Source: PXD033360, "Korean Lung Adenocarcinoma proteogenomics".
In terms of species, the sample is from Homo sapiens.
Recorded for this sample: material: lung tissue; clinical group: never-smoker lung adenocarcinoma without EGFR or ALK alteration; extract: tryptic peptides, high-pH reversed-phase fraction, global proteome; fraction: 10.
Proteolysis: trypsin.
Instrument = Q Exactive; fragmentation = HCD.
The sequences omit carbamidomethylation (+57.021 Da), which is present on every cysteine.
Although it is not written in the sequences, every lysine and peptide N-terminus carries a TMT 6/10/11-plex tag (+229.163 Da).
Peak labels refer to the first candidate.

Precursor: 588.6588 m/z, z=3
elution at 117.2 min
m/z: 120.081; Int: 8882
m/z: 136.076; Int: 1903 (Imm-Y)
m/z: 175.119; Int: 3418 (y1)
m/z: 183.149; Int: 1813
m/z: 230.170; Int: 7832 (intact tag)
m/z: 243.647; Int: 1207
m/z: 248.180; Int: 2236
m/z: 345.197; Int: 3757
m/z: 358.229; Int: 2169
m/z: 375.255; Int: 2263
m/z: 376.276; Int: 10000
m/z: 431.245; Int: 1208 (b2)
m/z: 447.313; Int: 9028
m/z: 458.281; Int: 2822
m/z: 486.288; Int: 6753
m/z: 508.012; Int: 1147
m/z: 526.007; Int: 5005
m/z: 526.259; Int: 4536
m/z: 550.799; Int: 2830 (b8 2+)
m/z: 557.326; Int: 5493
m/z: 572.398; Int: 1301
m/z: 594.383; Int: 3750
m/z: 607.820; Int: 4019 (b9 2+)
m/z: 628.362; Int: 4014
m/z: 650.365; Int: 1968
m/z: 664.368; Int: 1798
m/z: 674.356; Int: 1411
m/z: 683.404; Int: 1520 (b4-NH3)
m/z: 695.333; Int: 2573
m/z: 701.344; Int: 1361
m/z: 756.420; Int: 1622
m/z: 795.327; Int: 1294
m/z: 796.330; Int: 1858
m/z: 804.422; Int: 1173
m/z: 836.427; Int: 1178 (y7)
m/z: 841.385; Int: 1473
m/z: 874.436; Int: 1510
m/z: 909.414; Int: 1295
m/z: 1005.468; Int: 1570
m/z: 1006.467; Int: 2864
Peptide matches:
1. NSLRVEGDNIYVR | 90%
Calculated mass: 1762.9529 Da; Matched intensity: 19%; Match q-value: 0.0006; From protein: Band 4.1-like protein 2 (EPB41L2, O43491); Protein's organism: Homo sapiens; Precursor neutral mass: 1762.955 Da; Residues the ladder does not order: N1-S2, L3-E6, G7-D8, I10-V12
Apparently also in the isolation window: QQAAQPLGERDGDF/3 at m/z 587.63, with 486.288 = b2 | 557.326 = b3 | 628.362 = b4 | 756.420 = b5 | 795.327 = y7 | 1005.468 = y9